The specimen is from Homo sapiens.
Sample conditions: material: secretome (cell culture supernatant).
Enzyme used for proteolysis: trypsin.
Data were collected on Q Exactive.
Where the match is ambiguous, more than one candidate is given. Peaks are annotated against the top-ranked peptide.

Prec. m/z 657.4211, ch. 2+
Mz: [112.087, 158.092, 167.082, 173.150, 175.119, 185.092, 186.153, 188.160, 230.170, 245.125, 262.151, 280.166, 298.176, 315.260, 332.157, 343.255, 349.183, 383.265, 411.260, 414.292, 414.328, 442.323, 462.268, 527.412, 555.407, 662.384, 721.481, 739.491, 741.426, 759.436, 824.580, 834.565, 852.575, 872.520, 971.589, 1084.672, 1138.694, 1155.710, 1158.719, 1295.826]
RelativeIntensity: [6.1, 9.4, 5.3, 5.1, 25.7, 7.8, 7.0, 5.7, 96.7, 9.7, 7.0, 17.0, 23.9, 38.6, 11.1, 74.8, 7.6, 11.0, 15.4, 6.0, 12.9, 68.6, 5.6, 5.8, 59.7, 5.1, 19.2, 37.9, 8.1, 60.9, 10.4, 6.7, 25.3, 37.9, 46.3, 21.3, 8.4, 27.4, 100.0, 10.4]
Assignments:
175.119 y1+ +R
262.151 y2+ +S
349.183 y3+ +S
462.268 y4+ +I
662.384 y6+ +SL
759.436 y7+ +P
872.520 y8+ +L
971.589 y9+ +V
343.255 b1+ +[TMT6plex]-L
442.323 b2+ +V
555.407 b3+ +L
739.491 b5+ +PS
852.575 b6+ +L
158.092 y1-NH3+
245.125 y2-NH3+
332.157 y3-NH3+
741.426 y7-H2O+
721.481 b5-H2O+
834.565 b6-H2O+
315.260 a1+
414.328 a2+
527.412 a3+
824.580 a6+
167.082 int PS-H2O
185.092 int PS
280.166 int LPS-H2O
298.176 int LPS
411.260 int LPSL
112.087 immonium R-NH3
230.170 whole tag
Candidate peptides:
1. [TMT6plex]-LVLPSLISSR (prob. 0.99)
Mods: a TMT 6/10/11-plex tag on the N-terminus
Formula: C57[13C]4H109N14[15N]O16
Calculated monoisotopic mass: 1312.8281 Da
Error: -0.4 ppm
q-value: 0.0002
Organism: Homo sapiens